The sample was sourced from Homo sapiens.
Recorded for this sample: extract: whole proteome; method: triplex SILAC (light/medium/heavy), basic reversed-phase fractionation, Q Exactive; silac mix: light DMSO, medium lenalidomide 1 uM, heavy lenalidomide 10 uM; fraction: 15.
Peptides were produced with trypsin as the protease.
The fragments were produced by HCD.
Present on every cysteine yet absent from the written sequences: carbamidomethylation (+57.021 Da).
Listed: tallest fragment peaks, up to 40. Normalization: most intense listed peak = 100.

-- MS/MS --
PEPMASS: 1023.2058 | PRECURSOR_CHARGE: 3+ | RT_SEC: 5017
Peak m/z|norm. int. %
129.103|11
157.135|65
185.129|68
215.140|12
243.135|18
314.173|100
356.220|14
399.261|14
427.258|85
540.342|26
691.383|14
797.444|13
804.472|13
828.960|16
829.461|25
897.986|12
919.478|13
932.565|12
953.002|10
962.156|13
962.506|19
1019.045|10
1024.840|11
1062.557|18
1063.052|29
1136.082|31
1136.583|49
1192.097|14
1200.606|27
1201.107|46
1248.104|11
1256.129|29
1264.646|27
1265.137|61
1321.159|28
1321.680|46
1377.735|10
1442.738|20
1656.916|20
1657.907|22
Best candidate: AIELLQEFSDQHPENAAEIKLTMAQLK [fairly confident, 90%]
Formula: C135H219N35O44S
Error: +8.5 ppm
Share of listed intensity explained: 87%
Backbone bonds with an ion: 12 of 26
From protein: Signal recognition particle subunit SRP72 (SRP72, O76094)
Position in protein: 357-383
Species: Homo sapiens
Neutral mass: 3066.596 Da
Fragment matches:
y1-H2O+ 129.103
a2+ 157.135
b2+ 185.129
internal LT 215.140
internal IE 243.135
b3+ 314.173
internal IEL 356.220
a4+ 399.261
b4+ 427.258
b5+ 540.342
y6+ 691.383
b7+ 797.444
y7+ 804.472
y15++ 828.960
y15++ 13C 829.461
y8+ 932.565
y17-NH3++ 953.002
y18++ 1019.045
y19++ 1062.557
y19++ 13C 1063.052
y20++ 1136.082
y20++ 13C 1136.583
y21-NH3++ 1192.097
y21++ 1200.606
y21++ 13C 1201.107
y22-NH3++ 1256.129
y22++ 1264.646
y22++ 13C 1265.137
y23++ 1321.159
y24++ 1377.735
y15+ 1656.916
y15+ 13C 1657.907